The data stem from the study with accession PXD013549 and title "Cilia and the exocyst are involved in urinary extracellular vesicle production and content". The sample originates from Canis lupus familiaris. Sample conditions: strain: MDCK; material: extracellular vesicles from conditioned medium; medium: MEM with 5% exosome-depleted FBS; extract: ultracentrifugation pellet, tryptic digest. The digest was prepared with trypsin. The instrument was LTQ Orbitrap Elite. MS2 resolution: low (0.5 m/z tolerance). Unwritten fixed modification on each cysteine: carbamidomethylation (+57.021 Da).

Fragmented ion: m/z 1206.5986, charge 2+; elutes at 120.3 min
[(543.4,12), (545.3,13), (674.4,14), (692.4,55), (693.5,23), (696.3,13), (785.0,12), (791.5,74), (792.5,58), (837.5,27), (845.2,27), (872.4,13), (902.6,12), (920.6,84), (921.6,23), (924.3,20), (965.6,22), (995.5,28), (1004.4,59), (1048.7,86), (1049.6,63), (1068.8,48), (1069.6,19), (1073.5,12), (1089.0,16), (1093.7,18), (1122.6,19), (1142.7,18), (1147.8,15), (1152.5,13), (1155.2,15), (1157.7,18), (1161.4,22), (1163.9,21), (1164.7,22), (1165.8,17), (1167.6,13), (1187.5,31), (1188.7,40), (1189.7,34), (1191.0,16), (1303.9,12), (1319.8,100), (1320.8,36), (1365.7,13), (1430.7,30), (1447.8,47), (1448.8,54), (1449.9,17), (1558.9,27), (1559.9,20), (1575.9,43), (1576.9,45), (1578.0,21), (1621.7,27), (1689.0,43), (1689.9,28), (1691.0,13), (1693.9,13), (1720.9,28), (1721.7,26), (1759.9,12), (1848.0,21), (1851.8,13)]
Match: YLECSALQQDGVKEVFAEAVR (confidence 99%)
PTMs: only the fixed ones
Chemical formula: C105H166N28O35S
Monoisotopic mass: 2411.1791 Da
Precursor mass error: +1.5 ppm
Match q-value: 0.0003
Source protein: Rho-related GTP-binding protein RhoG (RHOG, A0A8C0P9M4)
Position in protein: 154-174
Species: Canis lupus
Measured neutral mass: 2411.183 Da
Matched peaks: 545.3 [y5], 692.4 [y6], 791.5 [y7], 920.6 [y8], 1048.7 [y9], 1147.8 [y10], 1319.8 [y12], 1447.8 [y13], 1575.9 [y14], 1689.0 [y15], 845.2 [y15^2], 1759.9 [y16], 924.3 [y17^2], 1004.4 [y18^2], 1068.8 [y19^2], 837.5 [b7], 965.6 [b8], 1093.7 [b9], 1621.7 [b14], 1720.9 [b15], 674.4 [y6-18], 902.6 [y8-18], 1558.9 [y14-17], 696.3 [a6], 693.5 [y6+i], 921.6 [y8+i], 1049.6 [y9+i], 1320.8 [y12+i], 1559.9 [y14-17+i], 1576.9 [y14+i], 1689.9 [y15+i], 1721.7 [b15+i]